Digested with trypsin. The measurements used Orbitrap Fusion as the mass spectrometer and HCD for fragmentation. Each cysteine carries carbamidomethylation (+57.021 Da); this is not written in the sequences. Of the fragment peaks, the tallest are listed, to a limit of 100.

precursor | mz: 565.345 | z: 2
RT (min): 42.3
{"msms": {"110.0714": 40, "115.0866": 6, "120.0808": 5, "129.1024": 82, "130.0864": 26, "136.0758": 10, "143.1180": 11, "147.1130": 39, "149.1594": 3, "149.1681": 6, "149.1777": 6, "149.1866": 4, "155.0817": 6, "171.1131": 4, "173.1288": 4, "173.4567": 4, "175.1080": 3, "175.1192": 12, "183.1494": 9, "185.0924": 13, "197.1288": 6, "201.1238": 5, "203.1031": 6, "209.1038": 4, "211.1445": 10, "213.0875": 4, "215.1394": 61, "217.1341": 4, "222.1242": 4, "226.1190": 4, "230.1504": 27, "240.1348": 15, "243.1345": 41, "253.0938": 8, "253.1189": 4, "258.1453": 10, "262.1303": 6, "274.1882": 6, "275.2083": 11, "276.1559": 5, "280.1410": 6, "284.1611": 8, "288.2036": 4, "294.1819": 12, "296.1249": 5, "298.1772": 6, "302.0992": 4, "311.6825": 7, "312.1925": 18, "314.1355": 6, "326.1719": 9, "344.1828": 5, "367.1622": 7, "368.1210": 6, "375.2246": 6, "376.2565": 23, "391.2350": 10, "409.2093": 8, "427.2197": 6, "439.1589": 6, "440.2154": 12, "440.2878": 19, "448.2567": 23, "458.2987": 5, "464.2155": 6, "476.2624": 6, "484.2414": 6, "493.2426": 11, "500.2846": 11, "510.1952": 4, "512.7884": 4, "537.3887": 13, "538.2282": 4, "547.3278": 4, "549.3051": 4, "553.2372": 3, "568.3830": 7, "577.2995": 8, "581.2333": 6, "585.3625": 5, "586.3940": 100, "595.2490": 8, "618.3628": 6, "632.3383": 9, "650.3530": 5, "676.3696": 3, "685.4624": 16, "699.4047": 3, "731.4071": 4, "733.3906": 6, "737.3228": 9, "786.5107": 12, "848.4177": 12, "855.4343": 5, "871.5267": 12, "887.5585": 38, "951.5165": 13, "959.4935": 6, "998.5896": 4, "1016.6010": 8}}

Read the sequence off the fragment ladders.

A neutral mass of 1128.675 Da follows from the precursor at m/z 565.345 with charge 2+.

Here is the y series, read from the C-terminus and starting from water plus a proton (19.018):
y1 147.1130: +128.0952 = K
y2 275.2083: +128.0953 = K
y3 376.2565: +101.0482 = T
y5 586.3940: +210.1375 = maybe L/I + P; order not shown
y6 685.4624: +99.0684 = V
y7 786.5107: +101.0483 = T
y8 887.5585: +101.0478 = T
y9 1016.6010: +129.0425 = E
The last y ion falls 113.08 short of MH+, which corresponds to L/I

b ladder from the N-terminus, baseline proton = 1.007:
b2 243.1345: +242.1272 = maybe E + L/I, or K + N; order not shown
b3 344.1828: +101.0483 = T

The steps fix LETTV<gap 210.1375>TKK, where a mass stands for residues that they leave open. Any L could be I.

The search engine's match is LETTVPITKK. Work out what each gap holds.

210.1375 = PI (calculated 210.137)
Whole peptide: calculated 1128.675 Da, measured 1128.675.

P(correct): 0.99
Assignments: 129.10: y1-H2O | 130.09: y1-NH3 | 147.11: y1 | 215.14: a2 | 243.13: b2 | 275.21: y2 | 294.18: internal-PIT-H2O | 298.18: internal-TVP | 312.19: internal-PIT | 326.17: b3-H2O | 344.18: b3 | 376.26: y3 | 427.22: b4-H2O | 440.29: internal-PITK | 568.38: y5-H2O | 586.39: y5 | 685.46: y6 | 786.51: y7 | 887.56: y8 | 998.59: y9-H2O | 1016.60: y9